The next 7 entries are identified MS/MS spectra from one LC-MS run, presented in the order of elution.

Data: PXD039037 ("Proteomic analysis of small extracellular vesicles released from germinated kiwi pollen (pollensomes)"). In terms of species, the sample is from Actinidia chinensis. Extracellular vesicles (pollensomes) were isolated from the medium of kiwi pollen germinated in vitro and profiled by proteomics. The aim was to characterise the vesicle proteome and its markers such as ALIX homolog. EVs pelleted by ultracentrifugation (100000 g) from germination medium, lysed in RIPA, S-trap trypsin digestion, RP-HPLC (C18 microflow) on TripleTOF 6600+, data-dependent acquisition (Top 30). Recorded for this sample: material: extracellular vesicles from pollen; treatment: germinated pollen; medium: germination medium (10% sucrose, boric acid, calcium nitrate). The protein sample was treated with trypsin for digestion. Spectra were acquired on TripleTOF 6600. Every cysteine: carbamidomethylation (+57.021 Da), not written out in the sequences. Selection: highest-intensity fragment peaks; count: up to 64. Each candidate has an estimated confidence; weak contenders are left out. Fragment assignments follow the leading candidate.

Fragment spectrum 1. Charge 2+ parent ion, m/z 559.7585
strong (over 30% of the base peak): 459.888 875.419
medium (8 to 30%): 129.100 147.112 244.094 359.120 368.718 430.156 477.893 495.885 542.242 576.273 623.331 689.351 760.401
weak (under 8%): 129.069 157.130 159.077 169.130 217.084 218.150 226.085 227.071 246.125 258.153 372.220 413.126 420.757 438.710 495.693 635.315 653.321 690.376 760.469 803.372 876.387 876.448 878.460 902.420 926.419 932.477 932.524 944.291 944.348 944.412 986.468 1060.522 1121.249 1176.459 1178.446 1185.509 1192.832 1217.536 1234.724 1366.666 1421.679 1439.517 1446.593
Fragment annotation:
147.112 y(1)
576.273 y(4)
689.351 y(5)
760.401 y(6)
875.419 y(7)
244.094 b(2)
359.120 b(3)
430.156 b(4)
986.468 y(8)-NH3
226.085 b(2)-H2O
227.071 b(2)-NH3
413.126 b(4)-NH3
Sequences that fit: {"DQDALNWEK": 0.99}
Mods: none; Precursor mass error: -1.4 ppm

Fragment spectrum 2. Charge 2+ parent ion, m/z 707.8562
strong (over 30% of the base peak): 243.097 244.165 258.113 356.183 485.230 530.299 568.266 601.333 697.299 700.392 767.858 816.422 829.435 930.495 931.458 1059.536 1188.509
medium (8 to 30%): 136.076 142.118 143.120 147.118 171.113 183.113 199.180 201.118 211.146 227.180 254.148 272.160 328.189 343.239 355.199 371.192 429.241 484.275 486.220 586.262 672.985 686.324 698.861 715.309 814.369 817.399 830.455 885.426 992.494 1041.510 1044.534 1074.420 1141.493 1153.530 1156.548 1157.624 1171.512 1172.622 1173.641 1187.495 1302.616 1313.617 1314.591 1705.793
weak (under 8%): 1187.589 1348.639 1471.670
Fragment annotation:
244.165 y(2)
429.241 y(4)
530.299 y(5)
601.333 y(6)
700.392 y(7)
829.435 y(8)
930.495 y(9)
1059.536 y(10)
1172.622 y(11)
243.097 b(2)
356.183 b(3)
485.230 b(4)
586.262 b(5)
715.309 b(6)
814.369 b(7)
885.426 b(8)
355.199 y(3)-NH3
1041.510 y(10)-H2O
568.266 b(5)-H2O
697.299 b(6)-H2O
1153.530 b(11)-H2O
328.189 a(3)
698.861 precursor-H2O++
171.113 int VA
254.148 int VAT-H2O
272.160 int VAT
Sequences that fit: {"[+42.0106]-AEIETEVATGQPK": 0.99}
Mods: acetylation on the N-terminus; Precursor mass error: -0.6 ppm

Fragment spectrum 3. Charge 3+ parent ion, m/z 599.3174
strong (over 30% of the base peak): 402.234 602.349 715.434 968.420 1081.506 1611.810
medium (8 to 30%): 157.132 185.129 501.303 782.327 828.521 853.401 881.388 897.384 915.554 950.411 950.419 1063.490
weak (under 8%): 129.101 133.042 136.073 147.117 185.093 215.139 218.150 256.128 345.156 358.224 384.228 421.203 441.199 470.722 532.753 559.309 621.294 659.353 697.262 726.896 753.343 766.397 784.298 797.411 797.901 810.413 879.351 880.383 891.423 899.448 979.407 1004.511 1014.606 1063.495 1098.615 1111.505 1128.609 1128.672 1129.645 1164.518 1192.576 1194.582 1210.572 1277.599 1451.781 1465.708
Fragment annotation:
218.150 y(2)
402.234 y(4)
501.303 y(5)
602.349 y(6)
715.434 y(7)
358.224 y(7)++
828.521 y(8)
915.554 y(9)
1014.606 y(10)
1128.672 y(11)
1451.781 y(14)
1611.810 y(15)
185.129 b(2)
345.156 b(3)
782.327 b(7)
881.388 b(8)
441.199 b(8)++
968.420 b(9)
1081.506 b(10)
1194.582 b(11)
129.101 y(1)-H2O
384.228 y(4)-H2O
797.411 y(15)-H2O++
797.901 y(15)-NH3++
950.411 b(9)-H2O
1063.495 b(10)-H2O
532.753 b(10)-NH3++
157.132 a(2)
853.401 a(8)
185.093 int PS
215.139 int IT
256.128 int PSA
133.042 immonium C(cam)
Sequences that fit: {"ALCADHNVSLITVPSAK": 0.99}
Mods: only the fixed ones; Precursor mass error: +0.3 ppm

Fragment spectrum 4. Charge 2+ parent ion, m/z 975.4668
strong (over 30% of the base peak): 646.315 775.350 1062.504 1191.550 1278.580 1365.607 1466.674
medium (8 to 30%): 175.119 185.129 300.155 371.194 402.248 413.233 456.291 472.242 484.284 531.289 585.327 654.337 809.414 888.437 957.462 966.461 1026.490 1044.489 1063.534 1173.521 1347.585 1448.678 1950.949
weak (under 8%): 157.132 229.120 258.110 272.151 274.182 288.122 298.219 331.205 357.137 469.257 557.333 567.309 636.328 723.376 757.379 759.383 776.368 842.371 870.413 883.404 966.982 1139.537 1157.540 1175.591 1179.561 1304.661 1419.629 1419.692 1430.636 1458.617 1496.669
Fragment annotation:
175.119 y(1)
331.205 y(3)
402.248 y(4)
531.289 y(5)
646.315 y(6)
775.350 y(7)
1191.550 y(11)
1278.580 y(12)
1365.607 y(13)
1466.674 y(14)
883.404 y(17)++
185.129 b(2)
413.233 b(4)
484.284 b(5)
585.327 b(6)
759.383 b(8)
888.437 b(9)
1062.504 b(11)
1175.591 b(12)
1419.629 b(14)
1173.521 y(11)-H2O
1347.585 y(13)-H2O
1448.678 y(14)-H2O
567.309 b(6)-H2O
654.337 b(7)-H2O
870.413 b(9)-H2O
957.462 b(10)-H2O
1044.489 b(11)-H2O
157.132 a(2)
557.333 a(6)
966.461 precursor-H2O++
229.120 int ID
258.110 int EAG
300.155 int IDA
Sequences that fit: {"ALIDATSSESSLEDEAGVR": 0.99}
Mods: none; Precursor mass error: -1.8 ppm

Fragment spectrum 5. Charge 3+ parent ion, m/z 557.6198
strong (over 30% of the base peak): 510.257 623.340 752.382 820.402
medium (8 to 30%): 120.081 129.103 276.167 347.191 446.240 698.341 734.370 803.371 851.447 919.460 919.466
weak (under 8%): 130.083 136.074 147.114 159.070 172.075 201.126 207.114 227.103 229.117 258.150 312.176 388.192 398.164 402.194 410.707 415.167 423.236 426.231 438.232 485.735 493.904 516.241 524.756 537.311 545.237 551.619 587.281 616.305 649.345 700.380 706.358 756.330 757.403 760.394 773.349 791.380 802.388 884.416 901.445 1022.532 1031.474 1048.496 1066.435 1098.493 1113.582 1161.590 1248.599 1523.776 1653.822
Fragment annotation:
147.114 y(1)
347.191 y(3)
510.257 y(4)
623.340 y(5)
312.176 y(5)++
752.382 y(6)
851.447 y(7)
426.231 y(7)++
1022.532 y(9)
1248.599 y(11)
1523.776 y(13)
276.167 b(2)
423.236 b(3)
649.345 b(5)
706.358 b(6)
820.402 b(7)
410.707 b(7)++
919.466 b(8)
1048.496 b(9)
524.756 b(9)++
1161.590 b(10)
698.341 b(12)++
129.103 y(1)-H2O
734.370 y(6)-H2O
616.305 y(11)-NH3++
802.388 b(7)-H2O
803.371 b(7)-NH3
402.194 b(7)-NH3++
901.445 b(8)-H2O
1031.474 b(9)-NH3
516.241 b(9)-NH3++
551.619 precursor-H2O+++
227.103 int PE
229.117 int VE
398.164 int PEGN
120.081 immonium F
136.074 immonium Y
Sequences that fit: {"FKFPEGNVELYAEK": 0.99}
Mods: none; Precursor mass error: +1.4 ppm

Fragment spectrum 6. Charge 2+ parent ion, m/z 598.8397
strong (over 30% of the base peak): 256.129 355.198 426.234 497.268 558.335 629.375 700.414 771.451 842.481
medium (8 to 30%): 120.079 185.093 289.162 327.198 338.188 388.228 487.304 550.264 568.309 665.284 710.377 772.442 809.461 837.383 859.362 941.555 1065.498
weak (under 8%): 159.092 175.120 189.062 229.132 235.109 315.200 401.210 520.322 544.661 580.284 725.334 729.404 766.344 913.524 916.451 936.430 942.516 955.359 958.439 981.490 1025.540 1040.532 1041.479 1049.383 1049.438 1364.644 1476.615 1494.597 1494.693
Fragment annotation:
175.120 y(1)
289.162 y(2)
388.228 y(3)
487.304 y(4)
558.335 y(5)
629.375 y(6)
700.414 y(7)
771.451 y(8)
842.481 y(9)
941.555 y(10)
185.093 b(2)
256.129 b(3)
355.198 b(4)
426.234 b(5)
497.268 b(6)
568.309 b(7)
710.377 b(9)
809.461 b(10)
Sequences that fit: {"[+42.0106]-AAAVAAAAAVVNR": 0.99}
Mods: acetylation on the N-terminus; Precursor mass error: -2.1 ppm

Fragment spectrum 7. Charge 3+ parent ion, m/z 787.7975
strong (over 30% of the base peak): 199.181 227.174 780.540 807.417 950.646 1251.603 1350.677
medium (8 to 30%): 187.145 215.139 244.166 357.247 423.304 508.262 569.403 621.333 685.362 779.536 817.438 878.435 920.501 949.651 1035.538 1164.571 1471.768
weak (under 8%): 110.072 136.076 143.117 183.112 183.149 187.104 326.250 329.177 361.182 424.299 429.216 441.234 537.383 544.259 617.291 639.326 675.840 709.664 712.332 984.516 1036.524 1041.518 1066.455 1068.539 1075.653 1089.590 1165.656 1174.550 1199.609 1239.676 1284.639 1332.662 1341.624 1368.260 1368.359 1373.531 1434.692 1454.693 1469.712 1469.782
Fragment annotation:
244.166 y(2)
357.247 y(3)
569.403 y(5)
779.536 y(7)
949.651 y(9)
215.139 b(2)
329.177 b(3)
1469.782 b(13)
187.145 a(2)
Sequences that fit: {"TLNWDKPTLETLGIPIVILPK": 0.90}
Mods: none; Precursor mass error: -0.5 ppm